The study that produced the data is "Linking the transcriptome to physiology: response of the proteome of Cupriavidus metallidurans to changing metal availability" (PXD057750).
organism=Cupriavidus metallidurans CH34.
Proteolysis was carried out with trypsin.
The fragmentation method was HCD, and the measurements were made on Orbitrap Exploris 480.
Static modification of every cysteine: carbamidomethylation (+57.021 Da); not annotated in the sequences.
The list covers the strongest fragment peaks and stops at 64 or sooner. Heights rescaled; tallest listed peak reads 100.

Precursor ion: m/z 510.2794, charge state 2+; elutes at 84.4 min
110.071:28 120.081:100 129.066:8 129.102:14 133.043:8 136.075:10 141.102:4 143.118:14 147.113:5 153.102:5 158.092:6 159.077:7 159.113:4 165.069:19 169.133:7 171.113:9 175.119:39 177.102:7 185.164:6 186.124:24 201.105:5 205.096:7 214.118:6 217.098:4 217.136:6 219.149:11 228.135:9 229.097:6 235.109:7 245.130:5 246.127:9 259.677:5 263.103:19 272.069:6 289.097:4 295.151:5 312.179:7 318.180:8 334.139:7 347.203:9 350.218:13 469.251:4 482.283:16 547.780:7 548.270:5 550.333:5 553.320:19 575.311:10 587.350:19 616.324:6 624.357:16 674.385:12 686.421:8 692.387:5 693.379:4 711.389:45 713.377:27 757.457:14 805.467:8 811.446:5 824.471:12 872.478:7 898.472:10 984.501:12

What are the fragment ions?
ion	m/z
y1 +R	175.119
y5	587.350
y6 +V	686.421
y7 +A	757.457
y8 +D	872.478
b2 +FD	263.103
b3 +A	334.139
y1-NH3	158.092
a2	235.109
internal AVG	228.135
Imm-F	120.081

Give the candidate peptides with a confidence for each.
FDAVGELIR
Posterior probability: 99%
Apparently also in the isolation window: LGFVQCISAAGLHR (3+, m/z 510.27): b2 171.113, y2 312.179, b3 318.180, y4 482.283, y5 553.320, y6 624.357, y7 711.389, y8 824.471, y9 984.501